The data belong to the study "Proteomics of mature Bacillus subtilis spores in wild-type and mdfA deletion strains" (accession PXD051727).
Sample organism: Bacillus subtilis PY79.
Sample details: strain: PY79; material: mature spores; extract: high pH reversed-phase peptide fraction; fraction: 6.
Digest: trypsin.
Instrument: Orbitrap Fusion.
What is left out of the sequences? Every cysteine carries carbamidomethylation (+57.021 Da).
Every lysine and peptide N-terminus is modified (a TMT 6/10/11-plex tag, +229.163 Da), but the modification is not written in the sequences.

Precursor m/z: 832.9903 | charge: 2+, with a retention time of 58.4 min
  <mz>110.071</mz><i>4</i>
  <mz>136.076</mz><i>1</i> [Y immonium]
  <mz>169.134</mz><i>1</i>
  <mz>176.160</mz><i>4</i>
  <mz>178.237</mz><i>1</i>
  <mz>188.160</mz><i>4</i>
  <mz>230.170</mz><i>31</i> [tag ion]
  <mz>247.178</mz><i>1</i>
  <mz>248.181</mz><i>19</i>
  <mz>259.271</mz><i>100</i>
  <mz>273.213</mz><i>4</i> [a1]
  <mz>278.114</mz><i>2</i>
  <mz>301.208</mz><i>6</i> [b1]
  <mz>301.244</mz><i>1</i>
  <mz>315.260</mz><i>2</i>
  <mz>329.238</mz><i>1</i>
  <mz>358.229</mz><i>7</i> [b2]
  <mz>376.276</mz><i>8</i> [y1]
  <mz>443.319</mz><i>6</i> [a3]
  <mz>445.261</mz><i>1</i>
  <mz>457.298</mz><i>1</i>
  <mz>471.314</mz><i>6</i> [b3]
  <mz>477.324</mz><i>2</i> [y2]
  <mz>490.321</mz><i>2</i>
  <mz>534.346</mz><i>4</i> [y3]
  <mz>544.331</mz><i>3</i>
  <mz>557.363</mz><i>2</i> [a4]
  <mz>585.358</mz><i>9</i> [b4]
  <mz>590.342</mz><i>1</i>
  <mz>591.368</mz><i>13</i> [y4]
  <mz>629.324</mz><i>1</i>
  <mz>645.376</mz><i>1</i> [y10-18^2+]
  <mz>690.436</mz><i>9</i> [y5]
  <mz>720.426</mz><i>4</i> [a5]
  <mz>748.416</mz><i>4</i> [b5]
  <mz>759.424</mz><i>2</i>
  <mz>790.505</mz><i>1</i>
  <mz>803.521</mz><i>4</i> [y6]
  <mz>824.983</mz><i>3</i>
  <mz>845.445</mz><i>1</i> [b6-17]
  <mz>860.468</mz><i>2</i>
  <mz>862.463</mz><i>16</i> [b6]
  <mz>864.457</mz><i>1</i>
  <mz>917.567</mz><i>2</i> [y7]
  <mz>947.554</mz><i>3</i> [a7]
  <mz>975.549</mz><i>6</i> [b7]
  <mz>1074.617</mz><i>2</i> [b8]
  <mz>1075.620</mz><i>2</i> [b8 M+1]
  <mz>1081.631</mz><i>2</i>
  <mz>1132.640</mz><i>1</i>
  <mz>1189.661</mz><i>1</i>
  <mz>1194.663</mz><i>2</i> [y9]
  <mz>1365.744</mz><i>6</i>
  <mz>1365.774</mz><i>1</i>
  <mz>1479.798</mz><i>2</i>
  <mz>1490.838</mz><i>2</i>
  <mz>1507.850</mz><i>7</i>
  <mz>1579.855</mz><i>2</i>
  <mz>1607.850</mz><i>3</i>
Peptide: AGLNYNIVGGTK
Estimated confidence: confident, 99%
Runners-up: nothing close
PTMs: only the fixed ones | Calculated mass: 1663.9663 Da | Measured neutral mass: 1663.966 Da | Order taken from the database: none